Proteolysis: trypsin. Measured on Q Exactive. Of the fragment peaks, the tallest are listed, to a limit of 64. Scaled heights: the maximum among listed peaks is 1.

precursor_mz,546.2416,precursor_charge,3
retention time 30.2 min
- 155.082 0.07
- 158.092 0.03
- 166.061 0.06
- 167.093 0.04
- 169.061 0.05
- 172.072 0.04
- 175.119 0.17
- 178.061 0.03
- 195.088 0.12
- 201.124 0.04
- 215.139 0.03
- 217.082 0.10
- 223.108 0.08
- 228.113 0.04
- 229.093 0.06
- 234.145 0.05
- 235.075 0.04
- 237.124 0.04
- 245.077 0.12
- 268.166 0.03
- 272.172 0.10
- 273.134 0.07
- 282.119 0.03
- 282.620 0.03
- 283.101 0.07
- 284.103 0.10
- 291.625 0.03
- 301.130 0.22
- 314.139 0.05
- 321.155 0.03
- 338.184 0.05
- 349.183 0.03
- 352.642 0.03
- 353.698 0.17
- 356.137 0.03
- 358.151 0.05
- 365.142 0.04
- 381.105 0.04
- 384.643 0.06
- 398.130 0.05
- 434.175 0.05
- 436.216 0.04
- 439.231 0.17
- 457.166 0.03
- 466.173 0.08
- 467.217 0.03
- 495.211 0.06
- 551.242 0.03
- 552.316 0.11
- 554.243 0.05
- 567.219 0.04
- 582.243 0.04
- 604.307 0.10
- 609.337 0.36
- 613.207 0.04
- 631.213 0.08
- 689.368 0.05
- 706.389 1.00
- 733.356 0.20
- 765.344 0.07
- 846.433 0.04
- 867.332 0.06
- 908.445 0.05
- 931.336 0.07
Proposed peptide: YHGHSM[+15.9949]SDPGLTYR
ID confidence: 0.90
Chemical formula: C70H101N21O23S; Calculated monoisotopic mass: 1635.7100 Da; Precursor mass error: -4.3 ppm; Bonds covered: 11 of 13; Precursor neutral mass: 1635.703 Da; Order taken from the database: Y1-H2, S7-D8
Peak assignments:
ion	m/z
internal PG	155.08
y1-NH3	158.09
internal HG-CO	167.09
y1	175.12
internal HG	195.09
internal LT	215.14
internal SM[+15.9949]	235.08
internal PGL	268.17
a2	273.13
internal GHS	282.12
b5-H2O++	282.62
b5++	291.63
b2	301.13
y2-NH3	321.16
y2	338.18
y6++	353.70
b6-H2O++	356.14
b3	358.15
b6++	365.14
y3	439.23
b8-H2O++	457.17
b8++	466.17
a4	467.22
b4	495.21
y4	552.32
b5	582.24
y5	609.34
y6-NH3	689.37
y6	706.39
y8	908.45
b8	931.34